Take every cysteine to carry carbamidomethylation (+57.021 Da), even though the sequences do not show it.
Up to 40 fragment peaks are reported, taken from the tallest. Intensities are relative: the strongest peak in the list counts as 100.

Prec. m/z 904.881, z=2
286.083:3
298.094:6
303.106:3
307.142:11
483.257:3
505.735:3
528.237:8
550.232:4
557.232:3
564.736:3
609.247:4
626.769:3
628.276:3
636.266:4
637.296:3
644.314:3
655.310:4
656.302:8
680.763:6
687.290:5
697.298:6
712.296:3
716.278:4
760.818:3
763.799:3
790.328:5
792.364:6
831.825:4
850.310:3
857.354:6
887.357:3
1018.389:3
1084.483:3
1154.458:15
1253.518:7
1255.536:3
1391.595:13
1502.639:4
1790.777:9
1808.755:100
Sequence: MTWHVHCFTCAACK (high)
Calculated monoisotopic mass: 1807.7415 Da
Matched intensity: 63%
Backbone bonds with an ion: 10 of 13
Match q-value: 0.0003
Organism: Mus musculus
Order taken from the database: M1-H4
Fragment matches:
  307.142 y2
  550.232 b8 2+
  609.247 y5
  637.296 b5-H2O
  655.310 b5
  680.763 b10 2+
  687.290 y11-NH3 2+
  716.278 b11 2+
  792.364 b6
  831.825 b13 2+
  857.354 y7
  1154.458 y9
  1253.518 y10
  1502.639 b12
  1808.755 parent

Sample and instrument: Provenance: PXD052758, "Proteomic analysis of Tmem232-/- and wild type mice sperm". The sample was taken from Mus musculus. Digestion: trypsin. Mass spectrometer used: timsTOF Pro. Fragment peaks have been charge-reduced to 1+ wherever their charge could be determined.